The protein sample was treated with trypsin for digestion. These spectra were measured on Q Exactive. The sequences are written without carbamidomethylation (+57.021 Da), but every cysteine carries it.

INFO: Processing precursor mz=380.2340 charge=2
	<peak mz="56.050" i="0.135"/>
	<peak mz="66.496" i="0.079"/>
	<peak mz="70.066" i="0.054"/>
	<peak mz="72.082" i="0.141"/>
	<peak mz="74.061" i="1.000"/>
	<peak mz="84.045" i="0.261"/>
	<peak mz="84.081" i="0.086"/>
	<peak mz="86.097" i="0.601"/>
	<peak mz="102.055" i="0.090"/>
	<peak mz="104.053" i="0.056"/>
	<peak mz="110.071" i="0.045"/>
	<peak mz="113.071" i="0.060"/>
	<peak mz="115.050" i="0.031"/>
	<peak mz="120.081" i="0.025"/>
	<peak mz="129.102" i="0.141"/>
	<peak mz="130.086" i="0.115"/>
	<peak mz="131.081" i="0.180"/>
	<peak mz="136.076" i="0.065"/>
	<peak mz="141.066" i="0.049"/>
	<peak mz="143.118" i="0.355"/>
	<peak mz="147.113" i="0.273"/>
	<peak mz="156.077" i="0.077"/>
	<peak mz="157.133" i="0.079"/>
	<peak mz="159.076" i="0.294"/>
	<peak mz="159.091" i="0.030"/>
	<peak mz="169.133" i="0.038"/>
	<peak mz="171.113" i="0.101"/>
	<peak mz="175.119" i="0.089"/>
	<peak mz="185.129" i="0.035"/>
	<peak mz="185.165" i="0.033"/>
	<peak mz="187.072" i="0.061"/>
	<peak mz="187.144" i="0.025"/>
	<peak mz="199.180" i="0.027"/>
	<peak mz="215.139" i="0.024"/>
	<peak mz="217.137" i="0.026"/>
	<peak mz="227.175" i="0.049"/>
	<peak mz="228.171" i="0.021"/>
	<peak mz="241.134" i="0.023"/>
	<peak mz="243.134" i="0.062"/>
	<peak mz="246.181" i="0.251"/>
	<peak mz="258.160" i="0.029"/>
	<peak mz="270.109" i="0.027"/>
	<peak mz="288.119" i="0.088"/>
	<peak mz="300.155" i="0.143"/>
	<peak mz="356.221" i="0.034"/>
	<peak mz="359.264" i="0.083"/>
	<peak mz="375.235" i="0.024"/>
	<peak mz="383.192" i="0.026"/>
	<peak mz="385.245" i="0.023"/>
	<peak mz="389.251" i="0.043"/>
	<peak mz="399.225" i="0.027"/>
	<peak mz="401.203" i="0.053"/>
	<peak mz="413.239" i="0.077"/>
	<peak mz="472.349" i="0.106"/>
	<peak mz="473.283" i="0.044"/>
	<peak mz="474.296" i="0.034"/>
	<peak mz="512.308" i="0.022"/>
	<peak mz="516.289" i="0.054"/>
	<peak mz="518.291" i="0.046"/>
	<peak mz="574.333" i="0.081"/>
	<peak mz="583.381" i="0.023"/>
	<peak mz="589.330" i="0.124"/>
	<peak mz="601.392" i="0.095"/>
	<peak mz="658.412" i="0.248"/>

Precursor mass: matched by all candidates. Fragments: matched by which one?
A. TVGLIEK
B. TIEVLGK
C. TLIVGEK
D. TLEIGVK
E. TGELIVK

E; TGELIVK. Ion types: b and y; matched: 2 for A, 3 for B, 3 for C, 4 for D and 9 for E.

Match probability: 99%
Interpreted peaks: {"y1": 147.113, "y2": 246.181, "y3": 359.264, "y4": 472.349, "y5": 601.392, "y6": 658.412, "b2": 159.076, "b3": 288.119, "b4": 401.203, "y1-H2O": 129.102, "y1-NH3": 130.086, "y2-H2O": 228.171, "y5-H2O": 583.381, "b2-H2O": 141.066, "b3-H2O": 270.109, "b4-H2O": 383.192, "a1": 74.061, "a2": 131.081, "internal GE": 187.072, "internal LI-CO": 199.180, "internal EL-CO": 215.139, "internal LI": 227.175, "internal EL": 243.134, "internal GEL": 300.155, "internal GELI": 413.239, "imm V": 72.082, "imm E-H2O": 84.045, "imm K-NH3": 84.081, "imm L/I": 86.097, "imm E": 102.055}